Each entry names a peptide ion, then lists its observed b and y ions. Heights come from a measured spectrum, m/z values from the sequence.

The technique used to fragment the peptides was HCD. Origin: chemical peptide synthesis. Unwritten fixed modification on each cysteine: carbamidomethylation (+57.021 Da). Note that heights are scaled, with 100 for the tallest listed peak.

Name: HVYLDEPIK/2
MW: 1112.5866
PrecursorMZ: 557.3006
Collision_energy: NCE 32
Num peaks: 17
147.113 28 y_1
237.135 88 b_2
260.197 6 y_2
357.250 49 y_3
379.179 2 b_6++
400.198 10 b_3
427.706 2 b_7++
486.292 20 y_4
513.282 6 b_4
601.319 9 y_5
628.309 22 b_5
714.403 11 y_6
757.352 43 b_6
854.404 3 b_7
877.467 100 y_7
967.488 6 b_8
976.535 32 y_8

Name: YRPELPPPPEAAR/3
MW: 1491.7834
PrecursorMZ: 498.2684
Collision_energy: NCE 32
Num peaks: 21
175.119 6 y_1
272.148 3 y_5++
273.637 1 b_4++
317.193 7 y_3
320.172 5 b_2
320.674 18 y_6++
330.179 7 b_5++
369.201 20 y_7++
378.706 37 b_6++
417.224 2 b_3
417.727 17 y_8++
427.232 11 b_7++
446.236 3 y_4
543.289 55 y_5
546.267 37 b_4
640.341 69 y_6
659.351 100 b_5
737.394 38 y_7
756.404 4 b_6
834.447 3 y_8
853.457 1 b_7

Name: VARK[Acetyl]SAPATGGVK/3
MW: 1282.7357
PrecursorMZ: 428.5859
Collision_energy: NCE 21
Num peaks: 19
147.113 2 y_1
171.113 2 b_2
249.163 2 b_4++
292.679 6 b_5++
315.184 91 y_7++
328.198 30 b_6++
350.703 2 y_8++
360.224 3 y_4
376.724 4 b_7++
412.243 3 b_8++
461.272 10 y_5
497.319 3 b_4
532.309 12 y_6
557.322 9 y_11++
584.352 7 b_5
592.841 14 y_12++
629.362 100 y_7
655.389 47 b_6
700.399 3 y_8

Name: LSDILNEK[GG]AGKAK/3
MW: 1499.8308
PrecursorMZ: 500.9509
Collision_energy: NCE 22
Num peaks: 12
147.113 1 y_1
201.123 16 b_2
316.150 5 b_3
403.266 1 y_4
429.234 2 b_4
474.303 2 y_5
480.267 4 y_8++
536.809 13 y_9++
593.351 10 y_10++
642.351 2 b_11++
650.865 78 y_11++
694.381 100 y_12++

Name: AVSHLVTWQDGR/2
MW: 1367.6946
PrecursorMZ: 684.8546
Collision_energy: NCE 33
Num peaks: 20
171.113 10 b_2
175.119 8 y_1
232.140 57 y_2
258.145 3 b_3
347.167 5 y_3
395.204 35 b_4
475.226 10 y_4
508.288 33 b_5
556.286 24 y_9++
599.802 23 y_10++
607.356 14 b_6
649.336 3 y_11++
661.305 20 y_5
708.404 3 b_7
762.353 66 y_6
861.421 100 y_7
974.505 69 y_8
1111.564 8 y_9
1137.569 3 b_10
1198.596 14 y_10

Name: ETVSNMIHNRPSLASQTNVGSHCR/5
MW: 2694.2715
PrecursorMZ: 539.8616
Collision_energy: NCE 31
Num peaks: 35
175.119 7 y_1
231.098 4 b_2
236.608 7 y_3++
277.129 1 y_7+++
280.124 5 y_4++
308.635 15 y_5++
335.150 9 y_2
358.169 10 y_6++
415.190 4 y_7++
427.212 3 b_11+++
456.716 1 b_8++
465.714 7 y_8++
472.209 12 y_3
529.743 2 y_9++
557.278 1 y_15+++
559.241 18 y_4
573.259 6 y_10++
589.293 3 b_16+++
595.292 9 y_16+++
608.778 3 y_11++
616.262 100 y_5
640.978 22 y_17+++
678.673 7 y_18+++
708.836 2 y_13++
715.330 21 y_6
722.353 6 y_19+++
757.362 3 y_14++
760.368 12 y_20+++
789.378 5 y_21+++
819.407 5 b_15++
829.373 12 y_7
892.434 2 y_16++
930.421 6 y_8
960.964 3 y_17++
1017.506 2 y_18++